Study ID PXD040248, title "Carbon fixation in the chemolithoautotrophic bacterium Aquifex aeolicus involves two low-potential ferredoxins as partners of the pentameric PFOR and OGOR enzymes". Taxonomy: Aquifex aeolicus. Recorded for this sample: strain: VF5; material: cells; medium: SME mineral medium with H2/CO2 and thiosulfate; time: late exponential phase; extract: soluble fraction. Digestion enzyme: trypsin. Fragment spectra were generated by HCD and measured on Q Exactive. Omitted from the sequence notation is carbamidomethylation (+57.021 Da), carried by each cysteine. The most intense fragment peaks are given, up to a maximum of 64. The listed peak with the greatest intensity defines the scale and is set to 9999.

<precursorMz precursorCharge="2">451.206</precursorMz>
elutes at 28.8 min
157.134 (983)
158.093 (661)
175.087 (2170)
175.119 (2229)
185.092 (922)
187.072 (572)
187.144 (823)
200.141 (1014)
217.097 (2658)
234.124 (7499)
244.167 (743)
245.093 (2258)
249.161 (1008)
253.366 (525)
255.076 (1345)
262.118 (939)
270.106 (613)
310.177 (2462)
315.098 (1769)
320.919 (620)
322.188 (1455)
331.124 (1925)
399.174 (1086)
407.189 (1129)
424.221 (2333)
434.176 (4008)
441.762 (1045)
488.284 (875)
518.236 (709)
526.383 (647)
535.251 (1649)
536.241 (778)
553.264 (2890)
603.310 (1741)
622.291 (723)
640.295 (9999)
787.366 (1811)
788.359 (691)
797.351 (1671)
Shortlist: {"NFSENYK": 0.99}
PTMs: none
Elemental formula: C40H56N10O14
Intensity explained: 53%
Bonds covered: 5 of 6
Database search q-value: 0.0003
Protein: Adhesion B (yfeA, O66870)
Protein positions: 141-147
Protein's organism: Aquifex aeolicus
Residues the ladder does not order: Y6-K7
Assigned peaks:
234.124: a2+
245.093: b2-NH3+
262.118: b2+
310.177: y2+
331.124: int(SEN)
407.189: y3-NH3+
424.221: y3+
535.251: y4-H2O+
536.241: y4-NH3+
553.264: y4+
622.291: y5-H2O+
640.295: y5+
787.366: y6+